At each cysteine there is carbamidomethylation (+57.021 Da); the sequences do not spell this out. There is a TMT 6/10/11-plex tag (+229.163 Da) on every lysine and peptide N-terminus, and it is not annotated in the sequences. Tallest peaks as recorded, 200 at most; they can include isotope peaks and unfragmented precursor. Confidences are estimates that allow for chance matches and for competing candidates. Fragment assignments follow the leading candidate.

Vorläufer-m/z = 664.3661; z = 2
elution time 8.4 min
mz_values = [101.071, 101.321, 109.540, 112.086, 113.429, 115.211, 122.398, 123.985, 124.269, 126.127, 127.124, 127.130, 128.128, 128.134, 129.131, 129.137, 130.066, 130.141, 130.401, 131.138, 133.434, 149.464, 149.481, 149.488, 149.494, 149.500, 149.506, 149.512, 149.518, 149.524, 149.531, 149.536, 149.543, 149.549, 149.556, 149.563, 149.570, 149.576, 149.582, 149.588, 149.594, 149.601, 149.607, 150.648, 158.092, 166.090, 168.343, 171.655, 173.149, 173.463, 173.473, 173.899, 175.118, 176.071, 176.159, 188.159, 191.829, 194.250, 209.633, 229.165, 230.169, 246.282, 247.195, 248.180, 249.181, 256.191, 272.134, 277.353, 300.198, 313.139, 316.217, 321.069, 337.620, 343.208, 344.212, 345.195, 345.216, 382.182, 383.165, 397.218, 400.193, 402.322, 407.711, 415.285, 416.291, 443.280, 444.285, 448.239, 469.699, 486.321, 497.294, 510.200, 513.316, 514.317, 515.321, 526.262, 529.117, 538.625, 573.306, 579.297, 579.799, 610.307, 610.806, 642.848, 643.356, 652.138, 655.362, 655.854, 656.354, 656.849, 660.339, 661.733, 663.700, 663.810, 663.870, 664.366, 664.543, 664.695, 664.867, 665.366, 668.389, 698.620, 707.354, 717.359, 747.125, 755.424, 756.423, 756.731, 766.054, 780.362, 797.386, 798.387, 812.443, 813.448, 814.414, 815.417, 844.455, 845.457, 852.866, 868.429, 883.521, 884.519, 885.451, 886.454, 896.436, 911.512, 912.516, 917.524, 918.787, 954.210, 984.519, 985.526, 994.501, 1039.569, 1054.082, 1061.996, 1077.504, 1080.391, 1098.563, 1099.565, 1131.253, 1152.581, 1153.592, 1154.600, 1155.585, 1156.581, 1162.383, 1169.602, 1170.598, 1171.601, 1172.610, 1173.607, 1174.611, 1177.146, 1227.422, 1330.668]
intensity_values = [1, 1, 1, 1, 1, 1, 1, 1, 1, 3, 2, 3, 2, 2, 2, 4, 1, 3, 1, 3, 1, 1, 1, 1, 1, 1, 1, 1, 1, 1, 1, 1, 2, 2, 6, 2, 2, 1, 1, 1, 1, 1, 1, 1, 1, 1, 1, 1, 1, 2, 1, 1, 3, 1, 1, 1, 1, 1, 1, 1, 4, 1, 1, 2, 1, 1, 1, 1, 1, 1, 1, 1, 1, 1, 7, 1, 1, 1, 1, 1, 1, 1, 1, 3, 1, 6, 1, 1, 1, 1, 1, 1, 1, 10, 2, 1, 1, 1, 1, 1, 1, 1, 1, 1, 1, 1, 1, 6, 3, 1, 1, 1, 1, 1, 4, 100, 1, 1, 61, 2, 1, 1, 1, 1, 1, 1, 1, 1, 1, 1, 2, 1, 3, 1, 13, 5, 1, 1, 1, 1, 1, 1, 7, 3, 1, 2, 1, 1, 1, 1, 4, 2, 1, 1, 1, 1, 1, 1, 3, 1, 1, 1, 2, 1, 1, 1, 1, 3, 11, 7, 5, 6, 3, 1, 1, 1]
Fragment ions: 664.366: prec++; 664.867: prec++ 13C; 814.414: y8; 514.317: b3; 885.451: y9; 344.212: b1; 655.854: prec-NH3++; 443.280: b2; 815.417: y8 13C; 984.519: y10; 230.169: intact tag; 129.137: tag reporter; 131.138: tag reporter; 886.454: y9 13C; 130.141: tag reporter; 415.285: a2; 127.130: tag reporter; 812.443: b7; 175.118: y1; 126.127: tag reporter; 656.354: prec-NH3++ 13C; 911.512: b8; 128.128: tag reporter; 129.131: tag reporter; 127.124: tag reporter; 128.134: tag reporter; 665.366: prec++ 13C2; 797.386: y8-NH3; 515.321: b3 13C; 985.526: y10 13C; 655.362: prec-H2O++; 813.448: b7 13C; 883.521: a8; 1039.569: b9; 912.516: b8 13C; 444.285: b2 13C; 717.359: y7; 316.217: a1; 755.424: b6; 400.193: y3-NH3; 272.134: y2-NH3; 526.262: int. PGSGVQ; 486.321: a3; 573.306: y5; 868.429: y9-NH3; 668.389: b5; 884.519: a8 13C; 798.387: y8-NH3 13C; 407.711: y8++; 101.071: immonium Q; 660.339: y6; 345.216: b1 13C; 158.092: y1-NH3; 112.086: immonium R-NH3; 416.291: a2 13C; 756.423: b6 13C; 497.294: b3-NH3
Possible identities:
1. NVAPGSGVQNR: secure, 99%
PTMs: only the fixed ones; Mass error: -2.3 ppm; Share of listed intensity explained: 73%; Cleavages seen: 10 of 10; Source protein: NOT2/NOT3/NOT5 C-terminal domain-containing protein (CTHT_0033050, G0S5I2); Protein's organism: Chaetomium thermophilum

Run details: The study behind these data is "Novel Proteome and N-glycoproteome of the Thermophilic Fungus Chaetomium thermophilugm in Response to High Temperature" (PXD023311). Sample: Thermochaetoides thermophila. Experimental condition: strain: CGMCC 3.17990; material: mycelium; medium: CCM medium; time: 3 days growth; temperature: 30, 50 and 55 °C mixed in one TMT set; fraction: 10. Digested with trypsin. How were the spectra acquired? On Q Exactive Plus, using HCD.